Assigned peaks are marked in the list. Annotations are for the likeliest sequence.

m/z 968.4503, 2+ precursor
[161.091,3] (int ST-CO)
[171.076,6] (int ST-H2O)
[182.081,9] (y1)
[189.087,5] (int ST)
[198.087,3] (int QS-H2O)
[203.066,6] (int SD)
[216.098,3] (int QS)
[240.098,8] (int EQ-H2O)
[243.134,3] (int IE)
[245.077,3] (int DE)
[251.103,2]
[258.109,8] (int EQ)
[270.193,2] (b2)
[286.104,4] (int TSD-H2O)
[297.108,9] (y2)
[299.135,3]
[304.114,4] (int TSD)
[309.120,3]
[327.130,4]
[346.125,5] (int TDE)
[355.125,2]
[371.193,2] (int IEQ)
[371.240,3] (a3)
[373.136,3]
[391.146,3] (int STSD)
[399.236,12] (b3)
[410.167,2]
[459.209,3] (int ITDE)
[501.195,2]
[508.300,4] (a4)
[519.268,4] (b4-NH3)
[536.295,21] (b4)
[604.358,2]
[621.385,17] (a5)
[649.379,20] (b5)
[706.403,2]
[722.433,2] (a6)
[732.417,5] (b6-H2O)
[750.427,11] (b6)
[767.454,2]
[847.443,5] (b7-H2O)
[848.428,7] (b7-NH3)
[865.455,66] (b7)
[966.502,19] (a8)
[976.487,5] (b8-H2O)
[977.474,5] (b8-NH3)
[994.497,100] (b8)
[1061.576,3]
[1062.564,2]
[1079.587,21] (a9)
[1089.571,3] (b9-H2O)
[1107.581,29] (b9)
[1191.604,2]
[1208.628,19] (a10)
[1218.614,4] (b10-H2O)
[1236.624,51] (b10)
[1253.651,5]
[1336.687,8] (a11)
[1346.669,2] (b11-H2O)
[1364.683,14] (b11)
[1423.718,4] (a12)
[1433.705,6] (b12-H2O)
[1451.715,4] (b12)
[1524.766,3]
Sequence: RIEHITDEIEQSTSDY
Probability correct: 99%
Elemental formula: C81H126N22O33 | Calculated monoisotopic mass: 1934.8858 Da | Share of listed intensity explained: 93% | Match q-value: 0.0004 | Observed mass: 1934.886 Da | Peptide ends: one end was not made by the enzyme | Residues whose order the peaks leave open: R1-I2, T13-S14

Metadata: The sample was obtained from Caenorhabditis elegans. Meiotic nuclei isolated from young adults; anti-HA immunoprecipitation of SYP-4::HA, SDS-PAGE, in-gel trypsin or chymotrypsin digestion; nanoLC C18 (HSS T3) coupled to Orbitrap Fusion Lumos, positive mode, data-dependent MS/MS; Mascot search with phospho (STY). Experimental condition: strain: syp-4::ha(ie29); gfp::cosa-1(meIs8); genotype: HA-tagged SYP-4, GFP-tagged COSA-1; material: meiotic nuclei from germline; time: young adult (48 hours after L1); medium: peptone-enriched nematode growth medium with E. coli OP50; treatment: bait: anti-HA antibody (SYP-4::HA); extract: anti-HA immunoprecipitation, in-gel digestion. Protein cleavage by chymotrypsin.